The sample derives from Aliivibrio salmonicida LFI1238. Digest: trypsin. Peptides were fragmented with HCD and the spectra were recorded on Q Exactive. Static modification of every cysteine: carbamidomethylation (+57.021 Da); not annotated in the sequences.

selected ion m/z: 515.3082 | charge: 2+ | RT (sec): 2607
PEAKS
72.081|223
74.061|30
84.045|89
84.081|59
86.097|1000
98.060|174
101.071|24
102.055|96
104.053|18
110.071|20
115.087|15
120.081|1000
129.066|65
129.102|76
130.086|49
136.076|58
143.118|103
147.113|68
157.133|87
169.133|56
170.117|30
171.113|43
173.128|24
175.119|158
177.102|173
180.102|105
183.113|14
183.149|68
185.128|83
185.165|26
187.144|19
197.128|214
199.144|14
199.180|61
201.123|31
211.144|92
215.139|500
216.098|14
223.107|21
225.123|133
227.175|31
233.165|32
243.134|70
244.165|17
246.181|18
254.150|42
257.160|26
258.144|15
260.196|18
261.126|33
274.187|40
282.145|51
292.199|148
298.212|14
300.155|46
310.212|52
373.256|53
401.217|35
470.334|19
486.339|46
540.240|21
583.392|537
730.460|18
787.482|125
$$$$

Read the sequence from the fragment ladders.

The neutral mass calculated from the precursor m/z 515.3082 and charge 2+ is 1028.602 Da.

Stepping through the y ions from the C-terminus, beginning from water plus a proton (19.018):
y1 175.119: +156.101 = R
y2 274.187: +99.068 = V
y3 373.256: +99.069 = V
y4 486.339: +113.083 = L/I
y5 583.392: +97.053 = P
y6 730.460: +147.068 = F
y7 787.482: +57.022 = G
Mass difference, last y ion to MH+: 242.13 = tentatively E + L/I, or K + N, order unknown

We read the b series from the N-terminus, starting from a proton (1.007):
b2 243.134: +242.127 = tentatively E + L/I, or K + N, order unknown
b3 300.155: +57.021 = G

That gives <gap 242.127>GFPLVVR; these steps do not settle the rest. Read L as L or I.

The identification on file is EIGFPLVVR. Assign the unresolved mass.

242.127 Da is EI, whose residues add up to 242.127.
Peptide mass: 1028.602 Da (calculated).

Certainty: 0.99
Matched peaks: 72.081 = imm(V), 84.045 = imm(E-H2O), 86.097 = imm(L/I), 102.055 = a1, 120.081 = imm(F), 143.118 = IG-CO internal, 171.113 = IG internal, 175.119 = y1, 183.149 = PL-CO internal, 199.144 = VV internal, 211.144 = PL internal, 215.139 = a2, 225.123 = b2-H2O, 243.134 = b2, 257.160 = y2-NH3, 274.187 = y2, 282.145 = b3-H2O, 292.199 = y5^2, 300.155 = b3, 310.212 = PLV internal, 373.256 = y3, 486.339 = y4, 583.392 = y5, 730.460 = y6, 787.482 = y7